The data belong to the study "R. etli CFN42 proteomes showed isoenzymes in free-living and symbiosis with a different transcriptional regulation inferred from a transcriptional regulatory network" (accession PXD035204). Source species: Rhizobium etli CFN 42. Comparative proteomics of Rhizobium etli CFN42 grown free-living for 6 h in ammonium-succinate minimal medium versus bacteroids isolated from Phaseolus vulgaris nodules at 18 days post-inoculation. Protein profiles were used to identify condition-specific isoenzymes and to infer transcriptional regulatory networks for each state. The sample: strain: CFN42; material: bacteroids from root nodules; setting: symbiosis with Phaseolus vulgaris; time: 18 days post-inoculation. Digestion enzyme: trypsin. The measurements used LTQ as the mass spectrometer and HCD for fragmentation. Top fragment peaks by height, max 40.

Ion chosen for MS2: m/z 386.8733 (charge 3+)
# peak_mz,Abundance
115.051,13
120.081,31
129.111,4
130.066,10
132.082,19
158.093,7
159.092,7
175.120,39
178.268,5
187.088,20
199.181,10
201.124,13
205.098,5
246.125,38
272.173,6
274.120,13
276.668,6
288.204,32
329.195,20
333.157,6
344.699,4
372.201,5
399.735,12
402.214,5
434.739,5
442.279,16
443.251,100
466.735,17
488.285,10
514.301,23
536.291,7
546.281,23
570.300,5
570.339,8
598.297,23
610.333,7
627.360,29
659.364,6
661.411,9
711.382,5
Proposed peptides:
1. SWSGARPELR, probability 99%
Mods: none | Chemical formula: C50H79N17O15 | Calculated mass: 1157.5942 Da | Precursor error: +3.4 ppm | Share of listed intensity explained: 47% | Cleavages seen: 6 of 9 | Organism: Rhizobium etli
Annotation:
175.120 y1
288.204 y2
514.301 y4
399.735 y7++
443.251 y8++
536.291 y9++
274.120 b2
158.093 y1-NH3
434.739 y8-NH3++
246.125 a2
333.157 a3
372.201 int. SGAR
159.092 Imm-W